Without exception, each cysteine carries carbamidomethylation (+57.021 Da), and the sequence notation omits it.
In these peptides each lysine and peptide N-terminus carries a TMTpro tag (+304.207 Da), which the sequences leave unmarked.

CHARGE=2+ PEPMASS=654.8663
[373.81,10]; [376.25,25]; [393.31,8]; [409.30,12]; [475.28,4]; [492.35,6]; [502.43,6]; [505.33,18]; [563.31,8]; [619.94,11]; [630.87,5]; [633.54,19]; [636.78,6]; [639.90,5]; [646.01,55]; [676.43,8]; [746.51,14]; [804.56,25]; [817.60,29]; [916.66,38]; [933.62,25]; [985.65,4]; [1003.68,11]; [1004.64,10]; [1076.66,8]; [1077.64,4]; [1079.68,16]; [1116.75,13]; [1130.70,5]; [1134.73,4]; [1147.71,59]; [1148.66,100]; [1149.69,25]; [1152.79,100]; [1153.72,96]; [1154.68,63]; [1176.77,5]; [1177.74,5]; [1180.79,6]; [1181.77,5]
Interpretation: AEQLAVSMR
Reliability: very strong, 99%
Monoisotopic mass: 1307.7192 Da; Mass error: -0.9 ppm; Intensity explained: 36%; Cleavages seen: 8 of 8; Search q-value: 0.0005; Observed mass: 1307.718 Da; Order not shown by the fragments: none
Interpreted peaks: 393.31 y3, 492.35 y4, 563.31 y5, 676.43 y6, 804.56 y7, 933.62 y8, 505.33 b2, 633.54 b3, 746.51 b4, 817.60 b5, 916.66 b6, 1003.68 b7, 1134.73 b8, 475.28 y4-NH3, 985.65 b7-H2O, 1116.75 b8-H2O, 376.25 y3-NH3 or b1, 646.01 precursor-H2O 2+

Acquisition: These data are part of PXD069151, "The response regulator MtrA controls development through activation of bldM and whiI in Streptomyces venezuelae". This one is from Streptomyces venezuelae. The study asks how the response regulator MtrA controls development in Streptomyces venezuelae, whose deletion mutant is bald on R2YE but sporulates on MYM agar. Wild-type and mtrA deletion strains were grown on MYM or R2YE (without glucose) agar and compared by TMT-multiplexed proteomics. Proteins were cut into peptides with trypsin. Tandem mass spectra were obtained on Orbitrap Eclipse by means of CID fragmentation. Fragment tolerance: 0.5 m/z.